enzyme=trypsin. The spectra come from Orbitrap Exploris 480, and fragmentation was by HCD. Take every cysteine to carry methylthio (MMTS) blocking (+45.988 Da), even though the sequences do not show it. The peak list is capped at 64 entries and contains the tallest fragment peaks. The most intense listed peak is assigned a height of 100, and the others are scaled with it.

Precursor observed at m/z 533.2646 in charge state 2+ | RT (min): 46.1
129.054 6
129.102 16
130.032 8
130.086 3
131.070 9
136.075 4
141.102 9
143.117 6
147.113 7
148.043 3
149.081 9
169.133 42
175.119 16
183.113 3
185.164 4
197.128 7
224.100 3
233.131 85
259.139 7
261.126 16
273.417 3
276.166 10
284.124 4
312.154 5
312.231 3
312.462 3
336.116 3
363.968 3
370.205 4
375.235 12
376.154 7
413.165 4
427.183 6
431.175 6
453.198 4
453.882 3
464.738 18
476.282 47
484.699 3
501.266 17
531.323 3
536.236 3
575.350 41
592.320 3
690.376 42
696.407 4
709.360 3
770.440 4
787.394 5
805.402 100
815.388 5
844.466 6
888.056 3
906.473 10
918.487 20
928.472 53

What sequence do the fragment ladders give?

From precursor m/z 533.2646 and charge 2+, the neutral mass comes to 1064.515 Da.

The y series is read from the C-terminus and starts from water plus a proton (19.018):
y1 175.119: +156.101 = R
y2 276.166: +101.047 = T
y3 375.235: +99.069 = V
y4 476.282: +101.047 = T
y5 575.350: +99.068 = V
y6 690.376: +115.026 = D
y7 805.402: +115.026 = D
y8 918.487: +113.085 = L/I
Beyond the last y ion, up to the whole peptide (MH+): 147.03 = M(+15.99)

Reading from the N-terminal end, the b series starts at a proton (1.007):
b2 261.126: +260.119 = a gap that could be L/I + M(+15.99), or P + Y
b3 376.154: +115.028 = D

The assignment is M[Oxidation]LDDVTVTR, and calculation gives its mass as 1064.517 Da. The mass differences alone cannot distinguish L from I.

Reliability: 99%
Peak assignments: y1 175.12 | y2 276.17 | y3 375.24 | y4 476.28 | y5 575.35 | y6 690.38 | y7 805.40 | y8 918.49 | b2 261.13 | b3 376.15 | y2-NH3 259.14 | y7-H2O 787.39 | b2-CH4SO 197.13 | b3-CH4SO 312.15 | b4-CH4SO 427.18 | a2 233.13 | parent-CH4SO^2+ 501.27 | int. DDVT 431.18